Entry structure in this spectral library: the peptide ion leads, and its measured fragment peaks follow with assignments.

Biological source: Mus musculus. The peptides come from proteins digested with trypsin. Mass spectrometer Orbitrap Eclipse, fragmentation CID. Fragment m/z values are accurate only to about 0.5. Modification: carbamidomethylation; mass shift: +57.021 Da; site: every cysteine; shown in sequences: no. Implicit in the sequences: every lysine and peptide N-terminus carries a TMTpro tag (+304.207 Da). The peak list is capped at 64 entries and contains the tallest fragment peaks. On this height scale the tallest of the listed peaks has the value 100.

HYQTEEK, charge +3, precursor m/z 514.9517
Ion at 292.09, int. 3
Ion at 311.70, int. 7
Ion at 353.36, int. 10
Ion at 367.29, int. 58 [b3²⁺]
Ion at 394.76, int. 3
Ion at 396.74, int. 5
Ion at 405.62, int. 3
Ion at 408.91, int. 22 [b4-H2O²⁺]
Ion at 414.35, int. 3 [a1]
Ion at 417.78, int. 20 [b4²⁺]
Ion at 442.36, int. 31 [b1]
Ion at 443.53, int. 3 [b1 13C]
Ion at 451.51, int. 35 [y1]
Ion at 460.43, int. 7
Ion at 462.14, int. 3
Ion at 468.43, int. 8
Ion at 469.84, int. 4
Ion at 471.21, int. 4
Ion at 471.87, int. 4
Ion at 473.45, int. 29 [b5-H2O²⁺]
Ion at 474.45, int. 10
Ion at 480.00, int. 100
Ion at 481.79, int. 3
Ion at 482.52, int. 40 [b5²⁺]
Ion at 489.86, int. 3
Ion at 490.69, int. 3
Ion at 494.09, int. 16
Ion at 495.08, int. 5
Ion at 497.14, int. 14
Ion at 499.52, int. 6
Ion at 500.69, int. 5
Ion at 502.58, int. 12
Ion at 503.24, int. 26
Ion at 503.91, int. 21
Ion at 506.29, int. 8
Ion at 507.36, int. 3
Ion at 509.08, int. 31 [parent-H2O³⁺]
Ion at 534.11, int. 4
Ion at 538.02, int. 7
Ion at 542.28, int. 6
Ion at 542.93, int. 3
Ion at 546.72, int. 24 [b6²⁺]
Ion at 547.48, int. 6
Ion at 551.34, int. 5
Ion at 562.49, int. 5
Ion at 578.36, int. 3
Ion at 580.34, int. 44 [y2]
Ion at 581.30, int. 6 [y2 13C]
Ion at 603.40, int. 4
Ion at 604.72, int. 5
Ion at 605.44, int. 20 [b2]
Ion at 606.40, int. 3 [b2 13C]
Ion at 683.49, int. 4
Ion at 684.23, int. 3
Ion at 691.56, int. 3
Ion at 692.34, int. 12 [y3-NH3]
Ion at 693.24, int. 8
Ion at 694.60, int. 3
Ion at 709.37, int. 23 [y3]
Ion at 733.40, int. 11 [b3]
Ion at 734.37, int. 4 [b3 13C]
Ion at 792.45, int. 3
Ion at 810.50, int. 38 [y4]
Ion at 811.43, int. 9 [y4 13C]
Estimated probability: 99%

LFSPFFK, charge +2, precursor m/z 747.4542
Ion at 304.20, int. 4
Ion at 305.17, int. 11
Ion at 390.37, int. 16 [a1]
Ion at 418.33, int. 45 [b1]
Ion at 419.03, int. 3
Ion at 419.92, int. 3
Ion at 451.32, int. 28 [y1]
Ion at 537.26, int. 3
Ion at 547.39, int. 3 [b2-H2O]
Ion at 565.53, int. 35 [b2]
Ion at 580.46, int. 2 [y2-H2O]
Ion at 598.44, int. 19 [y2]
Ion at 607.23, int. 3
Ion at 624.43, int. 6 [a3]
Ion at 634.44, int. 10 [b3-H2O]
Ion at 651.26, int. 7
Ion at 652.48, int. 62 [b3]
Ion at 653.48, int. 3 [b3 13C]
Ion at 664.67, int. 4
Ion at 665.34, int. 9
Ion at 674.74, int. 3
Ion at 690.84, int. 3
Ion at 698.44, int. 4
Ion at 719.46, int. 3
Ion at 721.09, int. 8
Ion at 724.60, int. 3
Ion at 730.02, int. 4
Ion at 732.56, int. 6
Ion at 738.53, int. 18 [parent-H2O²⁺]
Ion at 842.51, int. 100 [y4]
Ion at 843.27, int. 8
Ion at 843.78, int. 5
Ion at 861.82, int. 3
Ion at 868.50, int. 3 [a5]
Ion at 896.54, int. 18 [b5]
Ion at 929.50, int. 56 [y5]
Ion at 930.10, int. 4
Ion at 930.55, int. 4
Ion at 938.84, int. 3
Ion at 1015.58, int. 6 [a6]
Ion at 1043.51, int. 19 [b6]
Ion at 1058.62, int. 4 [y6-H2O]
Ion at 1076.61, int. 90 [y6]
Ion at 1077.62, int. 13 [y6 13C]
Ion at 1189.66, int. 14
Ion at 1218.55, int. 6
Ion at 1219.02, int. 5
Ion at 1246.59, int. 4
Ion at 1261.60, int. 5
Ion at 1262.78, int. 7
Ion at 1264.64, int. 13
Ion at 1316.67, int. 4
Ion at 1320.83, int. 3
Ion at 1332.64, int. 21
Ion at 1333.71, int. 55
Ion at 1334.71, int. 65
Ion at 1335.73, int. 15
Ion at 1336.76, int. 39
Ion at 1337.73, int. 27
Ion at 1338.73, int. 42
Ion at 1339.80, int. 29
Ion at 1340.73, int. 4
Ion at 1362.83, int. 3
Ion at 1363.77, int. 3
Estimated probability: 95%

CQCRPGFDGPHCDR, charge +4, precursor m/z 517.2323
Ion at 175.09, int. 3 [y1]
Ion at 294.16, int. 21 [y4²⁺]
Ion at 342.71, int. 5 [y5²⁺]
Ion at 353.77, int. 6
Ion at 362.61, int. 2
Ion at 368.72, int. 2
Ion at 370.71, int. 2
Ion at 371.29, int. 55 [y6²⁺]
Ion at 450.46, int. 11 [y3]
Ion at 455.25, int. 4 [b4²⁺]
Ion at 462.24, int. 2
Ion at 482.55, int. 10
Ion at 484.45, int. 4
Ion at 485.51, int. 3
Ion at 490.83, int. 10
Ion at 494.66, int. 5
Ion at 496.16, int. 6
Ion at 497.05, int. 2
Ion at 498.66, int. 3
Ion at 501.33, int. 4
Ion at 502.05, int. 5
Ion at 502.87, int. 6
Ion at 504.79, int. 3
Ion at 505.89, int. 5
Ion at 508.47, int. 5
Ion at 510.90, int. 2
Ion at 511.88, int. 3
Ion at 530.37, int. 2
Ion at 534.16, int. 2
Ion at 539.77, int. 2
Ion at 570.23, int. 2
Ion at 579.24, int. 3 [y10²⁺]
Ion at 579.98, int. 2
Ion at 587.34, int. 6 [y4]
Ion at 588.17, int. 2 [y4 13C]
Ion at 604.96, int. 2
Ion at 605.75, int. 2
Ion at 625.56, int. 4
Ion at 626.38, int. 2
Ion at 629.85, int. 2
Ion at 630.52, int. 2
Ion at 631.37, int. 13 [b13³⁺]
Ion at 632.53, int. 2
Ion at 636.04, int. 8
Ion at 637.53, int. 16
Ion at 639.46, int. 5
Ion at 640.50, int. 8
Ion at 647.32, int. 2
Ion at 660.42, int. 3
Ion at 660.99, int. 3
Ion at 663.46, int. 100 [b8²⁺]
Ion at 687.88, int. 4
Ion at 692.04, int. 14 [b9²⁺]
Ion at 696.05, int. 60
Ion at 696.98, int. 49
Ion at 698.17, int. 19
Ion at 699.07, int. 11
Ion at 710.29, int. 3
Ion at 711.04, int. 6
Ion at 741.29, int. 2 [y6]
Ion at 801.52, int. 3 [y13²⁺]
Ion at 815.61, int. 2
Ion at 881.67, int. 2
Ion at 1233.51, int. 2
Estimated probability: 99%

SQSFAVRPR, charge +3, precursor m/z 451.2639
Ion at 175.00, int. 4
Ion at 272.12, int. 8 [y2]
Ion at 295.12, int. 5
Ion at 304.23, int. 5
Ion at 305.21, int. 5
Ion at 312.14, int. 6
Ion at 352.51, int. 5
Ion at 365.01, int. 5
Ion at 368.73, int. 5
Ion at 373.38, int. 6 [y6²⁺]
Ion at 374.46, int. 9
Ion at 388.30, int. 10
Ion at 394.25, int. 18
Ion at 402.80, int. 7
Ion at 405.18, int. 9
Ion at 411.25, int. 7
Ion at 413.23, int. 10 [b5²⁺]
Ion at 416.67, int. 11 [y7²⁺]
Ion at 426.84, int. 8
Ion at 428.30, int. 5 [y3]
Ion at 430.38, int. 58
Ion at 434.01, int. 19
Ion at 437.16, int. 10
Ion at 438.66, int. 5
Ion at 439.59, int. 7
Ion at 440.76, int. 9
Ion at 441.47, int. 6
Ion at 444.09, int. 40
Ion at 445.50, int. 12 [parent-H2O³⁺]
Ion at 510.31, int. 18
Ion at 511.05, int. 4
Ion at 520.42, int. 11 [b2]
Ion at 524.85, int. 5
Ion at 527.34, int. 5 [y4]
Ion at 528.33, int. 8
Ion at 529.06, int. 4
Ion at 534.27, int. 6
Ion at 540.59, int. 14
Ion at 541.69, int. 5
Ion at 548.36, int. 11
Ion at 549.74, int. 5
Ion at 561.86, int. 5
Ion at 581.61, int. 34
Ion at 587.44, int. 7
Ion at 588.10, int. 6
Ion at 589.31, int. 32 [b8²⁺]
Ion at 590.35, int. 10
Ion at 590.93, int. 7
Ion at 596.14, int. 75
Ion at 597.02, int. 100
Ion at 597.75, int. 28
Ion at 598.27, int. 53
Ion at 598.86, int. 64
Ion at 599.60, int. 57
Ion at 607.44, int. 25 [b3]
Ion at 610.10, int. 5
Ion at 611.17, int. 17
Ion at 612.01, int. 10
Ion at 612.94, int. 6
Ion at 614.01, int. 7
Ion at 623.27, int. 4
Ion at 728.45, int. 6
Ion at 754.34, int. 5
Ion at 825.41, int. 5 [b5]
Estimated probability: 99%

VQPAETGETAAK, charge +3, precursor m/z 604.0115
Ion at 350.64, int. 1
Ion at 371.13, int. 1
Ion at 388.26, int. 3
Ion at 389.22, int. 1
Ion at 404.33, int. 1
Ion at 450.45, int. 1
Ion at 451.37, int. 37 [y1]
Ion at 452.48, int. 3 [y1 13C]
Ion at 465.78, int. 3 [b6²⁺]
Ion at 482.27, int. 3
Ion at 485.46, int. 6
Ion at 491.44, int. 1
Ion at 494.22, int. 1
Ion at 504.46, int. 2
Ion at 521.30, int. 4
Ion at 522.51, int. 66 [y2]
Ion at 524.02, int. 2
Ion at 532.40, int. 8 [b2]
Ion at 549.69, int. 2
Ion at 551.51, int. 1
Ion at 558.73, int. 6
Ion at 559.40, int. 1
Ion at 568.87, int. 1
Ion at 569.42, int. 1
Ion at 583.03, int. 3
Ion at 584.04, int. 2
Ion at 586.40, int. 3
Ion at 587.92, int. 1
Ion at 588.81, int. 1
Ion at 591.30, int. 4 [y9²⁺]
Ion at 592.03, int. 7
Ion at 593.41, int. 13 [y3]
Ion at 595.01, int. 4
Ion at 609.30, int. 2
Ion at 622.93, int. 1
Ion at 635.85, int. 100 [b10-H2O²⁺]
Ion at 636.49, int. 8
Ion at 637.20, int. 4
Ion at 644.93, int. 33 [b10²⁺]
Ion at 668.31, int. 2
Ion at 671.34, int. 9 [b11-H2O²⁺]
Ion at 679.19, int. 1
Ion at 680.43, int. 60 [b11²⁺]
Ion at 682.05, int. 1
Ion at 685.09, int. 1
Ion at 686.07, int. 1
Ion at 689.95, int. 2
Ion at 694.39, int. 4 [y4]
Ion at 700.47, int. 3 [b4]
Ion at 713.41, int. 3
Ion at 791.04, int. 1
Ion at 817.06, int. 2
Ion at 818.59, int. 1
Ion at 825.30, int. 17
Ion at 826.19, int. 16
Ion at 826.97, int. 7
Ion at 828.02, int. 19
Ion at 829.44, int. 12 [b5]
Ion at 839.42, int. 2
Ion at 930.46, int. 3 [b6]
Ion at 987.42, int. 2
Estimated probability: 99%